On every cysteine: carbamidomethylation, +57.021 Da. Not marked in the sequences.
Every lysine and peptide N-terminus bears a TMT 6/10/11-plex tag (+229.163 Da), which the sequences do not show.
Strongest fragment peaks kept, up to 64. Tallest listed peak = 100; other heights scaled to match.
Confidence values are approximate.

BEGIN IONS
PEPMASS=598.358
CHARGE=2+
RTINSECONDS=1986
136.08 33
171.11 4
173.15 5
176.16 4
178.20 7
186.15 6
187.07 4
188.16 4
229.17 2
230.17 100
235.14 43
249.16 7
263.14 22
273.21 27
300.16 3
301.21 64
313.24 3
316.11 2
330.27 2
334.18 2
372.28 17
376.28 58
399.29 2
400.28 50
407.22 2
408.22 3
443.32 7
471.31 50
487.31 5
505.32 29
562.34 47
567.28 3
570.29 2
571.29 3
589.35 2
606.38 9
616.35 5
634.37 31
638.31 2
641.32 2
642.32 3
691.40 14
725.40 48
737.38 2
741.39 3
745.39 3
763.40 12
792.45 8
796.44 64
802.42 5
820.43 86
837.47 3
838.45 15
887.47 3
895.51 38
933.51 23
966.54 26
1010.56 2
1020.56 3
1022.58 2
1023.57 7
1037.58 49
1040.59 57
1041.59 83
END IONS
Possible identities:
#1 AVAYGEK | 0.99
Modifications: only the fixed ones
Monoisotopic mass: 1194.7014 Da
Share of listed intensity explained: 57%
Backbone bonds with an ion: 6 of 6
From protein: Sialate O-acetylesterase (Siae, P70665)
Protein's organism: Mus musculus
Observed mass: 1194.701 Da
Order not shown by the fragments: none
Matched peaks: [(136.08, "imm Y"), (171.11, "internal-VA"), (187.07, "internal-GE"), (230.17, "intact tag"), (273.21, "a1+"), (301.21, "b1+"), (334.18, "internal-VAY"), (372.28, "a2+"), (376.28, "y1+"), (400.28, "b2+"), (443.32, "a3+"), (471.31, "b3+"), (487.31, "y2-H2O+"), (505.32, "y2+"), (562.34, "y3+"), (589.35, "p-H2O++"), (606.38, "a4+"), (634.37, "b4+"), (691.40, "b5+"), (725.40, "y4+"), (796.44, "y5+"), (895.51, "y6+")]

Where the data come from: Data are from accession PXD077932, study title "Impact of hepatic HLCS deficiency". The biological material was derived from Mus musculus. Experimental condition: run type: fraction series; material: liver; genotype: Hlcs floxed; time: 24 h fasted; tmt mix: eGFP-injected control and iCre-injected Hlcs liver knockout; fraction: 3. Digested with trypsin. Tandem mass spectra were obtained on Orbitrap Fusion Lumos by means of HCD fragmentation.